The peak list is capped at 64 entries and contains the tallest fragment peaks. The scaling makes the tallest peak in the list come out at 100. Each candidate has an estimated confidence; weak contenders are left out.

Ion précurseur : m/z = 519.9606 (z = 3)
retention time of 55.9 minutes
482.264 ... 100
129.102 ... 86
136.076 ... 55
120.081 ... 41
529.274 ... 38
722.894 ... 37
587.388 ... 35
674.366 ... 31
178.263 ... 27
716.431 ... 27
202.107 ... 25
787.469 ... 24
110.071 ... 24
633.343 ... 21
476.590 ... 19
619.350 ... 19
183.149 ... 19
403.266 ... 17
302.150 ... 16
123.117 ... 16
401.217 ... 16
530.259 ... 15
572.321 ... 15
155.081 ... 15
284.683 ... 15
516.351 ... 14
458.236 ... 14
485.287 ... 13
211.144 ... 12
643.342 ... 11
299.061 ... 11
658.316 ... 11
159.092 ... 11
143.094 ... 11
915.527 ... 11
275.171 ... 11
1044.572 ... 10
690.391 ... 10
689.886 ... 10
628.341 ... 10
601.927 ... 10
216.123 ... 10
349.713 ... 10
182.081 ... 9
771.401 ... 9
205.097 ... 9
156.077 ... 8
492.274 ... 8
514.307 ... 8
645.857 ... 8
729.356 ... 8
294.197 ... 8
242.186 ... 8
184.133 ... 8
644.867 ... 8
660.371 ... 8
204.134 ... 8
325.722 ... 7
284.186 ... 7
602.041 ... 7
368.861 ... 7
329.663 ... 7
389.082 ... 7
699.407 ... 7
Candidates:
1. LPGFVEQAEALKAKG	99%
Calculated monoisotopic mass: 1556.8562 Da
Backbone bonds with an ion: 13 of 14
Protein: Peroxiredoxin-5, mitochondrial (PRDX5, P30044)
Protein positions: 105-119
Taxon: Homo sapiens
Observed mass: 1556.860 Da
Stretches of unproven order: K14-G15
Annotated peaks:
* 120.081 = immonium F
* 183.149 = a2
* 204.134 = y2
* 211.144 = b2
* 275.171 = y3
* 294.197 = y6(2+)
* 302.150 = int PGF
* 349.713 = y7-18(2+)
* 401.217 = int PGFV
* 403.266 = y4
* 482.264 = y14(3+)
* 514.307 = b5
* 516.351 = y5
* 530.259 = int PGFVE
* 572.321 = y11(2+)
* 587.388 = y6
* 633.343 = b12-18(2+)
* 643.342 = b6
* 645.857 = y12(2+)
* 658.316 = int PGFVEQ
* 674.366 = y13(2+)
* 699.407 = y7-17
* 716.431 = y7
* 722.894 = y14(2+)
* 771.401 = b7
* 787.469 = y8
* 915.527 = y9
* 1044.572 = y10

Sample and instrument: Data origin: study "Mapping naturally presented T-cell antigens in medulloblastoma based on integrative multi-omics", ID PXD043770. Sample: Homo sapiens. Conditions of this sample: material: brain tumor tissue; clinical group: medulloblastoma; extract: HLA class II immunoprecipitation (Tü39 and L243). Take into account that no protease digestion was applied to these peptides. Fragment spectra were generated by HCD and measured on Orbitrap Fusion Lumos.